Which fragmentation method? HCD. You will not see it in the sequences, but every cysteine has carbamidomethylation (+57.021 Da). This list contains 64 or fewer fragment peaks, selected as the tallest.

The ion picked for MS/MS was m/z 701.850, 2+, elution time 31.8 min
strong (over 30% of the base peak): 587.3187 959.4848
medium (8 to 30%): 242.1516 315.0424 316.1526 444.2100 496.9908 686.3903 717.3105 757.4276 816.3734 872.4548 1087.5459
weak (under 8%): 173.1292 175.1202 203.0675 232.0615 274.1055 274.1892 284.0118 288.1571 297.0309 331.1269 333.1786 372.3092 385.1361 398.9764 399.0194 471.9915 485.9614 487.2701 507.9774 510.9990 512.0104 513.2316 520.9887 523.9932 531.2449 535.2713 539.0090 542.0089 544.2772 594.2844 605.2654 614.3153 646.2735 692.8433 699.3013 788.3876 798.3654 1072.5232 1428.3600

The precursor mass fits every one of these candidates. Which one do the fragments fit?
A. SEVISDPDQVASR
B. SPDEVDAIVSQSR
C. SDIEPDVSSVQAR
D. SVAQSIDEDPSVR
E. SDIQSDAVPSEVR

E, sequence SDIQSDAVPSEVR. Tally of matched b and y ions: 5 for A, 1 for B, 5 for C, 2 for D and 16 for E.

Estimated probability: 99%
Annotated peaks: 175.12 [y1+]; 203.07 [b2+]; 242.15 [internal-IQ]; 274.11 [internal-SDA]; 274.19 [y2+]; 288.16 [a3+]; 316.15 [b3+]; 331.13 [internal-QSD]; 444.21 [b4+]; 513.23 [b5-H2O+]; 531.24 [b5+]; 535.27 [y10-H2O++]; 544.28 [y10++]; 587.32 [y5+]; 646.27 [b6+]; 686.39 [y6+]; 692.84 [prec-H2O++]; 699.30 [b7-H2O+]; 717.31 [b7+]; 757.43 [y7+]; 788.39 [a8+]; 798.37 [b8-H2O+]; 816.37 [b8+]; 872.45 [y8+]; 959.48 [y9+]; 1087.55 [y10+]